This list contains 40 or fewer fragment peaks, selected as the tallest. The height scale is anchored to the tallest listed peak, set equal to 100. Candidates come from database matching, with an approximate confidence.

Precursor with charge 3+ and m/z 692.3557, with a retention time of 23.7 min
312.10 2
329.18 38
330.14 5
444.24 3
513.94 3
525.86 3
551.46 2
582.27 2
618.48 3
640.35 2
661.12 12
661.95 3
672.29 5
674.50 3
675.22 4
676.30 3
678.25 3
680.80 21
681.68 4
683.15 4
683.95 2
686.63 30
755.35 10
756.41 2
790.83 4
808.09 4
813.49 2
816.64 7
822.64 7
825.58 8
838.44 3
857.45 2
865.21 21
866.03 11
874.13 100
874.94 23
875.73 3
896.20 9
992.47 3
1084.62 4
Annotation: {"329.18": "y3", "444.24": "y4", "525.86": "b9^2", "661.12": "y12^2", "674.50": "b12^2", "686.63": "precursor-H2O^3", "755.35": "b6", "756.41": "b6 iso1", "816.64": "b14^2", "822.64": "y15^2", "838.44": "b7-H2O", "865.21": "b15-H2O^2", "874.13": "b15^2", "896.20": "y16^2"}
Ranking:
#1 QRFPPETGHPSLQRDGPR: 0.90
PTMs: none
Molecular formula: C89H139N31O27
Calculated monoisotopic mass: 2074.0457 Da
Mass error: -0.2 ppm
Backbone bonds with an ion: 7 of 17
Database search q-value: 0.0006
From protein: Isthmin-1 (Ism1, A2ATD1)
Precursor neutral mass: 2074.045 Da

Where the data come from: Sampled organism(s): Mus musculus. Sample details: material: purified recombinant protein (ISM1-His); genotype: recombinant His-tagged Ism1; method: LC-MS, 6220 time-of-flight. Protein cleavage by trypsin. For these spectra the fragmentation method was CID. MS2 resolution: low (0.5 m/z tolerance).